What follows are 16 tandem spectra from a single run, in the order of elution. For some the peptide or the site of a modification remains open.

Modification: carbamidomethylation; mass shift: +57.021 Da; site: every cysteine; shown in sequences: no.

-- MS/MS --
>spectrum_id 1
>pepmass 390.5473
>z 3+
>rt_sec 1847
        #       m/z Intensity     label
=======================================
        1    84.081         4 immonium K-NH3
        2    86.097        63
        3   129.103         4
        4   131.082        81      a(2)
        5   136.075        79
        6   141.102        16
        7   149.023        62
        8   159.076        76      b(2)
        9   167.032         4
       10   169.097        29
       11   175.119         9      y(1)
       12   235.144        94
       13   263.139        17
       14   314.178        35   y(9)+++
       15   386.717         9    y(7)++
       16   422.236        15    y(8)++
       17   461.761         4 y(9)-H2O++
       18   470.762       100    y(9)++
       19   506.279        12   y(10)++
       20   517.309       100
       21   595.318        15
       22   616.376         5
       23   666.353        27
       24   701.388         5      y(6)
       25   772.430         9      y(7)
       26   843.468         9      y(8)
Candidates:
- SAAPAATEKAPR - 0.99
Mods: none | Taxon: Pseudomonas putida | Order taken from the database: S1-A2, T7-P11

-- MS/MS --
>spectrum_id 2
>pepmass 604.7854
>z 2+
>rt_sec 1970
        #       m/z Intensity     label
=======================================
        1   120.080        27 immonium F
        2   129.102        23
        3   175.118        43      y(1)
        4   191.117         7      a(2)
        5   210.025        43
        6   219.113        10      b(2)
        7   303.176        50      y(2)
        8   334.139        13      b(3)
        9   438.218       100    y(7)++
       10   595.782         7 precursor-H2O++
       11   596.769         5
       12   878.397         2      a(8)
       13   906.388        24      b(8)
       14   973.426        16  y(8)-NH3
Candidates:
- FADASEREQR - 0.90
Mods: none | Taxon: Pseudomonas putida | Order taken from the database: F1-A2, A4-E8

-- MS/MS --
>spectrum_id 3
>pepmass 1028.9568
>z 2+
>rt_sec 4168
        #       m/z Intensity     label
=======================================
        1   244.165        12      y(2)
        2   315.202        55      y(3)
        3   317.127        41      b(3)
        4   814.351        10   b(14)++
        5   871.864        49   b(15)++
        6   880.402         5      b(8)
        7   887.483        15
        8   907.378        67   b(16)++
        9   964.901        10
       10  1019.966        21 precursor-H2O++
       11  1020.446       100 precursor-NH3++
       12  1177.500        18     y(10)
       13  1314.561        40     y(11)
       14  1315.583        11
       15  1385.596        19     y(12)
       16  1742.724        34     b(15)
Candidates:
- MNALNQAHCEACRADAPK - 0.90
Mods: only the fixed ones | Taxon: Pseudomonas putida | Order taken from the database: M1-A3, L4-Q6, C9-A14, P17-K18

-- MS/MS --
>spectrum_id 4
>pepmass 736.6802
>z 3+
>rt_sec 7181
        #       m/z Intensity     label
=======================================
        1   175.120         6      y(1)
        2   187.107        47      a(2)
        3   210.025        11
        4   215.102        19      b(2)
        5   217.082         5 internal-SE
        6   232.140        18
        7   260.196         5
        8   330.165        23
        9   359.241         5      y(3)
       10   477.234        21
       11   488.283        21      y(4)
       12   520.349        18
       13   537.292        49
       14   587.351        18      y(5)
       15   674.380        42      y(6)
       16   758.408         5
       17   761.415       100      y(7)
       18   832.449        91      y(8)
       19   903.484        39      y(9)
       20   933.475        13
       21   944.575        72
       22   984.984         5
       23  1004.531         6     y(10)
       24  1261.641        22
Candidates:
- DVSEQTAAASDETAASSVELAR - 0.75
- DVSDQTAAASEETAASSVELAR - 0.15
Different peptides fit this precursor.

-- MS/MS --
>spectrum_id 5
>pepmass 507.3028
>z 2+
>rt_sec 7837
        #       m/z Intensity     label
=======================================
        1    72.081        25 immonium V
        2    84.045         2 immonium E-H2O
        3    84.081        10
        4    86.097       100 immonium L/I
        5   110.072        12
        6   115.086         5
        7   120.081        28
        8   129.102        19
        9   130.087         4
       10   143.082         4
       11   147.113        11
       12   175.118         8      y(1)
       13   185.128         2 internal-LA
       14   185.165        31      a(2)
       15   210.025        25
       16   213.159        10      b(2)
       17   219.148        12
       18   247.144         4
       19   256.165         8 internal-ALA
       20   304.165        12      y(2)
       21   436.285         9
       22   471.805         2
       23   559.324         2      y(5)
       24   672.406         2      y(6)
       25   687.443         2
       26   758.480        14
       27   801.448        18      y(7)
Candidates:
- VIELALAER - 0.85
- VIELAIAER - 0.15
Mass alone cannot separate the I and L versions.
Mods: none | Taxon: Pseudomonas putida | Order taken from the database: V1-I2, A5-A7

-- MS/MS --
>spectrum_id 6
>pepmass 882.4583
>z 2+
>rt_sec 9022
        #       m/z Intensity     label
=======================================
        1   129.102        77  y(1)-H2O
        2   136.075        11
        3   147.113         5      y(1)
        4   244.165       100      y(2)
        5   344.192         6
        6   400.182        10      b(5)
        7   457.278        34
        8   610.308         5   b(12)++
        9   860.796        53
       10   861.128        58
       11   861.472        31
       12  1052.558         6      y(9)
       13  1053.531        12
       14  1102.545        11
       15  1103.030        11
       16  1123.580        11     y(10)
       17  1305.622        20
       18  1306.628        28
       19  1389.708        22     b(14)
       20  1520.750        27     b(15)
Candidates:
- AAAADIQAHLEQVAMPK - 0.90
Mods: none | Taxon: Pseudomonas putida | Order taken from the database: A1-D5, I6-Q7, H9-Q12, V13-A14

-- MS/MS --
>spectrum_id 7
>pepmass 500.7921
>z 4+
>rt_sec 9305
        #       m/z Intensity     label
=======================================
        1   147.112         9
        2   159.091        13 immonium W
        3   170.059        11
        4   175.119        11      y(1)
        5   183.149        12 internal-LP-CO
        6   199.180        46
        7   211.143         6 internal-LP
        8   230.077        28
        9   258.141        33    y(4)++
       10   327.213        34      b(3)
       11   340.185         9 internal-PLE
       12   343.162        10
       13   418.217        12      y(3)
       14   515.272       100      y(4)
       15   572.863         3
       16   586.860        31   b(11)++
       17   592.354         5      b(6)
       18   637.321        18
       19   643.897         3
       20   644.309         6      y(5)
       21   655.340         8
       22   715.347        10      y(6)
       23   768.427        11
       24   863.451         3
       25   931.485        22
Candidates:
- RAVPPAKLPLELAEPGWR - 0.90
Mods: none | Taxon: Pseudomonas putida | Order taken from the database: R1-V3, P4-A6, K7-E11, G16-W17

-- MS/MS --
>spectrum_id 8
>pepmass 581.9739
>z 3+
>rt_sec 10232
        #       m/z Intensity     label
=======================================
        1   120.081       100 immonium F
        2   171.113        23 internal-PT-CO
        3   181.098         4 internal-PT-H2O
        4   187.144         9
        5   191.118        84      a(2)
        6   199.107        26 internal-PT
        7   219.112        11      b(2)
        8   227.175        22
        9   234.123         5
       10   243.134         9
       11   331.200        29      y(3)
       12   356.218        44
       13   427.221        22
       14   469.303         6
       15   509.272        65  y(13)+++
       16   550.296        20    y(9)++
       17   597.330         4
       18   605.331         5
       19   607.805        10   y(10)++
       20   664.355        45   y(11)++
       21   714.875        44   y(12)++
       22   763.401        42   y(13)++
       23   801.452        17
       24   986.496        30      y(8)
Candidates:
- AFPTIDLPDRTWPSK - 0.99
Mods: none | Taxon: Pseudomonas putida | Order taken from the database: A1-F2, P8-W12, P13-K15

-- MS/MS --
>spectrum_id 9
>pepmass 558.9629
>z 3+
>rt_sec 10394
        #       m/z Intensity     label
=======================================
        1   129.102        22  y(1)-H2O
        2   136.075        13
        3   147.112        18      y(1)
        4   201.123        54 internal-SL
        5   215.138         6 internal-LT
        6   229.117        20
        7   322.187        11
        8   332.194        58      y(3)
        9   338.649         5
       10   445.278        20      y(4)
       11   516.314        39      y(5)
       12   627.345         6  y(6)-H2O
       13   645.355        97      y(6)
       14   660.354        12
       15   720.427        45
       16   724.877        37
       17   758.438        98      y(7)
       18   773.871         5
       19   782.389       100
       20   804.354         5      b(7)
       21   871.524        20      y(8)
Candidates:
- MSLTNEQIIEAIGQK - 0.99
Mods: none | Taxon: Pseudomonas putida | Order taken from the database: M1-Q7, G13-Q14

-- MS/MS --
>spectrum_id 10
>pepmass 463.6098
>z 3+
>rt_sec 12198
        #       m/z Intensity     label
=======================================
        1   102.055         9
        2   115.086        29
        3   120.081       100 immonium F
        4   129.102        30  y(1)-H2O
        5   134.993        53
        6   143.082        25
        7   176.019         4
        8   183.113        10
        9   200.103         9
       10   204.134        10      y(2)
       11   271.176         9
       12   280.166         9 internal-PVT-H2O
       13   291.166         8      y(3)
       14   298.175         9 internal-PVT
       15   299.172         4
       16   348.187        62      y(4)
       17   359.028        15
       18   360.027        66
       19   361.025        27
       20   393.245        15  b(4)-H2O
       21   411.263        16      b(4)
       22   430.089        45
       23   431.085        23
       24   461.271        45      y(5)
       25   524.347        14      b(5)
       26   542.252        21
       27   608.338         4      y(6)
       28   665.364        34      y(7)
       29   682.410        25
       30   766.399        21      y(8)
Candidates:
- LPVTIVTGFLGSGK - 0.99
Mods: none | Taxon: Pseudomonas putida | Order taken from the database: L1-T4, G13-K14

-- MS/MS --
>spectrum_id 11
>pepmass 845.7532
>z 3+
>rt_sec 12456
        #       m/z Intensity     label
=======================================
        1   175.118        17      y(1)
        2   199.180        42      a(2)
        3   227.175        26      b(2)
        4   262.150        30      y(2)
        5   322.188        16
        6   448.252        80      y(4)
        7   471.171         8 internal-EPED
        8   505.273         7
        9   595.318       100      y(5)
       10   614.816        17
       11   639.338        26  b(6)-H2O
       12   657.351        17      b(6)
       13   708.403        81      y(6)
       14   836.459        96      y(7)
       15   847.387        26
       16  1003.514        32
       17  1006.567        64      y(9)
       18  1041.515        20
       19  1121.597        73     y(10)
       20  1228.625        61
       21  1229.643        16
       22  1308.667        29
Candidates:
- IIEATEPEDESSLDGLQLFSVSR - 0.90
Mods: none | Taxon: Pseudomonas putida | Order taken from the database: E3-E6, P7-L13, G15-L16, S20-V21

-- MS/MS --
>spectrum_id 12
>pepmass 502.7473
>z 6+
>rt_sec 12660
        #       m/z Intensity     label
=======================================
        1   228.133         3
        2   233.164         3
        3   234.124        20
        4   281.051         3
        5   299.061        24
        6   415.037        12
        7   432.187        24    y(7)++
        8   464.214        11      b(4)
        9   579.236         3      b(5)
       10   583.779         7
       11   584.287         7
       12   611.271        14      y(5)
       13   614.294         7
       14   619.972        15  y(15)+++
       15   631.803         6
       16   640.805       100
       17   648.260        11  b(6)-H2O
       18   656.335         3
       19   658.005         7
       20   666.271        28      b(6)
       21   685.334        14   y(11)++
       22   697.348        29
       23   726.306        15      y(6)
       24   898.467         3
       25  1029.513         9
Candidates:
- KGDYDSINFINNFLHQIKHDGTYDR via the M+1 peak - 0.80
- KGDYDSLNFIDNFLHQIKHDGTYDR - 0.10
Different peptides fit this precursor.

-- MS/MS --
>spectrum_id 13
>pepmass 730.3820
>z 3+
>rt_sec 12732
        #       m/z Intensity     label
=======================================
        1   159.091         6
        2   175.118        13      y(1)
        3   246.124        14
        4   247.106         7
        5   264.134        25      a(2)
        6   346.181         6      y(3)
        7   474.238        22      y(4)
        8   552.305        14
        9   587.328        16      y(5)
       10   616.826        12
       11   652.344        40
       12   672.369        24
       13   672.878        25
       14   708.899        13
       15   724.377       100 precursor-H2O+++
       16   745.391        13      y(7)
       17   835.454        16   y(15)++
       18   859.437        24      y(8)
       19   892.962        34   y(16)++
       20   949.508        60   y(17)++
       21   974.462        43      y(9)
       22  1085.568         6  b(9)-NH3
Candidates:
- QYLDLVRDVIDNGTLQGNR - 0.99
Mods: none | Taxon: Pseudomonas putida | Order taken from the database: Q1-Y2, L5-I10, G13-T14, G17-N18

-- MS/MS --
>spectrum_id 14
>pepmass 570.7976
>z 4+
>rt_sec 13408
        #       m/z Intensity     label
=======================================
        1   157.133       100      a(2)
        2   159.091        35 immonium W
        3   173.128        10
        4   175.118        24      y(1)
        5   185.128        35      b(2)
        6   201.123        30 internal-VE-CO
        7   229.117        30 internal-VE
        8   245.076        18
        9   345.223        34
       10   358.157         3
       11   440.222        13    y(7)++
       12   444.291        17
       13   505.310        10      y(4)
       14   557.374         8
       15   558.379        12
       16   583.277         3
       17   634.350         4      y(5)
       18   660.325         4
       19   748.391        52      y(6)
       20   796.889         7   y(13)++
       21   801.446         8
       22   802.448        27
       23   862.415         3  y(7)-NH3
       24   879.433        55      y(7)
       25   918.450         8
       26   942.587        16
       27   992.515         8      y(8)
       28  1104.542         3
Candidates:
- AIVEFKEGLDWLMNETTKR - 0.90
Mods: none | Taxon: Pseudomonas putida | Order taken from the database: A1-I2, V3-K6, E7-W11, T16-K18

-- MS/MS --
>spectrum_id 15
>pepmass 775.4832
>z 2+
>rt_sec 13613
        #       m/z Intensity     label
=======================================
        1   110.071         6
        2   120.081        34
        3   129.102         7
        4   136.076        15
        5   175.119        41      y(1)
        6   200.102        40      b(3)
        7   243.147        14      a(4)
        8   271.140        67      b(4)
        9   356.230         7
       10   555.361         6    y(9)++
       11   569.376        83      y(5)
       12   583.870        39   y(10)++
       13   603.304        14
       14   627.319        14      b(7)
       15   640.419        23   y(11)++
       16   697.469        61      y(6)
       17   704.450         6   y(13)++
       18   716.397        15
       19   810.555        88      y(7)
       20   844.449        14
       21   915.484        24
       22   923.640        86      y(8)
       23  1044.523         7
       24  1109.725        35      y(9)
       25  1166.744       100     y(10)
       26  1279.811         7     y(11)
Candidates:
- AAGALGWLLKPLIAR - 0.99
Mods: none | Taxon: Pseudomonas putida | Order taken from the database: P11-A14

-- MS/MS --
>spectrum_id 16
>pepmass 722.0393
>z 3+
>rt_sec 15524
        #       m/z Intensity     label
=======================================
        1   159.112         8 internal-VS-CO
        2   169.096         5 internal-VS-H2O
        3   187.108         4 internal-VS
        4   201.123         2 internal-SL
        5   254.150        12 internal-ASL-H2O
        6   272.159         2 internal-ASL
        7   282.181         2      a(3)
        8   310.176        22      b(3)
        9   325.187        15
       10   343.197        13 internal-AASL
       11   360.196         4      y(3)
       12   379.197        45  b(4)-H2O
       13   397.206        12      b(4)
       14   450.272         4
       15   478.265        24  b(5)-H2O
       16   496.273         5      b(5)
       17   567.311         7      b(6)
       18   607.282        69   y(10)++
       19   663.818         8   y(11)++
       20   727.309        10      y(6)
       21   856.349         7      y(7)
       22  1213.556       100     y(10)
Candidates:
- (pyro)-QVVSVAASLIPFLEHDDANR - 0.90
Mods: cyclisation to pyroglutamate on the N-terminus | Taxon: Pseudomonas putida | Order taken from the database: Q1-V3, A7-L9, P11-L13, H15-D17, A18-R20

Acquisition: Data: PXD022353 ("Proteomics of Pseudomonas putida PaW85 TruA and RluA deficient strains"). The specimen is from Pseudomonas putida KT2440. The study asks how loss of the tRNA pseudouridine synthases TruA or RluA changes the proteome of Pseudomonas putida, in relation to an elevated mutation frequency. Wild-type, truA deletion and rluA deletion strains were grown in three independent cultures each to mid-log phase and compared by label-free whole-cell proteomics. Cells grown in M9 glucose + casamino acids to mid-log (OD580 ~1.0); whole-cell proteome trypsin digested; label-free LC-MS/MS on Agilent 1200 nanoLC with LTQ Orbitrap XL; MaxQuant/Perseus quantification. Conditions of this sample: strain: PaW85 (KT2440 isogenic); material: whole cells; genotype: truA deletion; medium: M9 glucose + casamino acids; time: mid-log phase. Proteolysis: trypsin. Note that the instrument was LTQ Orbitrap XL.